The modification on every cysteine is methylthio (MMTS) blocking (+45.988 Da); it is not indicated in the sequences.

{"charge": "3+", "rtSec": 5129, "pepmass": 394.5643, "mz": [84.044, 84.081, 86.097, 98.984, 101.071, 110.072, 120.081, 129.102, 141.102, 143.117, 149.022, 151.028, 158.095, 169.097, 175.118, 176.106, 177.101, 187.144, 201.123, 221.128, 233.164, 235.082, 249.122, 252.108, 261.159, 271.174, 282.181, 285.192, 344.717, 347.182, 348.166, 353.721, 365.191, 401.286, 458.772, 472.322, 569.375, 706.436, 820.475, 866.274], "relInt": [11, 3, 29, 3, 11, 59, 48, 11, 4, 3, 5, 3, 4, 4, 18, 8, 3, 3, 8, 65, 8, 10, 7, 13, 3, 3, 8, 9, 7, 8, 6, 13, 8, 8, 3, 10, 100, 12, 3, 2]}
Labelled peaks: 175.118: y1; 401.286: y3; 472.322: y4; 569.375: y5; 285.192: y5++; 706.436: y6; 353.721: y6++; 820.475: y7; 249.122: b2; 271.174: y2-NH3; 458.772: y8-NH3++; 221.128: a2; 141.102: int PA-CO; 169.097: int PA; 233.164: int FL-CO; 252.108: int NH; 261.159: int FL; 282.181: int PAL; 365.191: int LNH; 86.097: imm. L/I; 110.072: imm. H; 120.081: imm. F
Call: TFLNHPALIR
Assignment confidence: very strong, 99%
Lower-ranked matches: none found
Modifications: none
Theoretical neutral mass: 1180.6717 Da
Precursor mass error: -0.5 ppm
Intensity explained: 80%
Precursor neutral mass: 1180.671 Da
Cleavage: one end was not made by the enzyme
Stretches of unproven order: T1-F2

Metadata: The sample analysed here came from Homo sapiens. Sample conditions: strain: HEK293T; material: cells (anti-FLAG immunoprecipitate); treatment: empty vector control; time: 48 h after transfection; extract: glycine eluate, trypsin digest. Peptides were produced with trypsin as the protease. Fragment spectra were generated by HCD and measured on Q Exactive.